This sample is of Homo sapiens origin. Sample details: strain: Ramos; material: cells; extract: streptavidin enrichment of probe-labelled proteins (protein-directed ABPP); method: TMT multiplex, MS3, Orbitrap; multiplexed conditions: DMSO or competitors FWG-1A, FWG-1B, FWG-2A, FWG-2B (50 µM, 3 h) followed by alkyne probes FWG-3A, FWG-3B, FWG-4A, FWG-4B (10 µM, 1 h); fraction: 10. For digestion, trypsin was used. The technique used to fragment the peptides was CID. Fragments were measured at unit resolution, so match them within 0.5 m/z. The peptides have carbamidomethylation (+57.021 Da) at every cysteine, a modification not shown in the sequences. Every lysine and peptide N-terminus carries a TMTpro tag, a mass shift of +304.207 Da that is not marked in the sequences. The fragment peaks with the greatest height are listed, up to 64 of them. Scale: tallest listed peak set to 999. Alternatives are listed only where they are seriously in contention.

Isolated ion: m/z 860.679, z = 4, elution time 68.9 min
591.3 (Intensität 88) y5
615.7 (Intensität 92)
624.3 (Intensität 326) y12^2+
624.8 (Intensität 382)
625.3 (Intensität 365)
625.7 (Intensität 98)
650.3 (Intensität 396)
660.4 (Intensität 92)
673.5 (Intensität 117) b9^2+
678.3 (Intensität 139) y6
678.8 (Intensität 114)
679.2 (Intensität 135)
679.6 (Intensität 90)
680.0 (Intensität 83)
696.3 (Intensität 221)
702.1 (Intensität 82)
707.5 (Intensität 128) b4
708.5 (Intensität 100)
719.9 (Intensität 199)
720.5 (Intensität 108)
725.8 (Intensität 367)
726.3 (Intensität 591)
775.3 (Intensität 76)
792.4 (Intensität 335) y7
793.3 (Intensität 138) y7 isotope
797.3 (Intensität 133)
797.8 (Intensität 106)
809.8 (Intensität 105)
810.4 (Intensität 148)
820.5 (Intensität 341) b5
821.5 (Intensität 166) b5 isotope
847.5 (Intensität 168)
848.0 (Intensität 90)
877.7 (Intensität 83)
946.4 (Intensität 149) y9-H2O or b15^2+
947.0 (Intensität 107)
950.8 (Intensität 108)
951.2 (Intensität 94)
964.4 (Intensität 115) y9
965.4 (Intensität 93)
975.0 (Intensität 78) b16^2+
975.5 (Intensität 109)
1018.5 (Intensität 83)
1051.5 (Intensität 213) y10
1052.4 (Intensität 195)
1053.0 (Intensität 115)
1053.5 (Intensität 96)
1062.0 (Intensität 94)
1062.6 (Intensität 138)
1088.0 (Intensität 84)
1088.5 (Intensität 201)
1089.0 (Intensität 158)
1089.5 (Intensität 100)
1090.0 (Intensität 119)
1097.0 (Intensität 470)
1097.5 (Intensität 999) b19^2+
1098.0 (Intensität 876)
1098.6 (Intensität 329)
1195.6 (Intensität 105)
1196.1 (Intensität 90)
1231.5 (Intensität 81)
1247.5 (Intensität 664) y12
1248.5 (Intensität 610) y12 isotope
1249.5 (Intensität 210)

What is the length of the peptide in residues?
It has 31 residues.

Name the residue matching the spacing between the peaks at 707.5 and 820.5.
gap=113.0; residue=leucine or isoleucine (L/I); residue mass=113.1

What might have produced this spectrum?
1. FVGVIPQYHSSVNSAGSSAPVSTANSTEDAR [secure]